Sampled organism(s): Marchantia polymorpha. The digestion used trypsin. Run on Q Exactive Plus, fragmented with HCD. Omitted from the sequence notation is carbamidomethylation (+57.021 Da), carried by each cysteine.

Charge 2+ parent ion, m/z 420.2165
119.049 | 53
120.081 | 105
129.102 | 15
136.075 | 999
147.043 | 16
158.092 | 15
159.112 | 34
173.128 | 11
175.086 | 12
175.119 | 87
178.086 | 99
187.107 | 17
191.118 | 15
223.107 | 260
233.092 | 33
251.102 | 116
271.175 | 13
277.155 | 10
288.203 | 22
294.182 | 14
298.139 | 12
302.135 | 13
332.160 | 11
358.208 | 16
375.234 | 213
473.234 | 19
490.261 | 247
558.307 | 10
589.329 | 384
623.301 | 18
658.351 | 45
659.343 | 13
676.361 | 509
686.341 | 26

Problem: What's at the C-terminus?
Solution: Arginine (R).

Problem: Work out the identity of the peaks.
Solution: 136.075 [imm Y], 158.092 [y1-17], 159.112 [int(SV-28)], 175.119 [y1], 187.107 [int(SV)], 223.107 [a2], 233.092 [b2-18], 251.102 [b2], 271.175 [y2-17], 288.203 [y2], 302.135 [int(SVD)], 332.160 [b3-18], 358.208 [y3-17], 375.234 [y3], 473.234 [y4-17], 490.261 [y4], 589.329 [y5], 658.351 [y6-18], 676.361 [y6]

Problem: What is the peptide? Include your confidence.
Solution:
1. YSVDSLR (prob. 99%)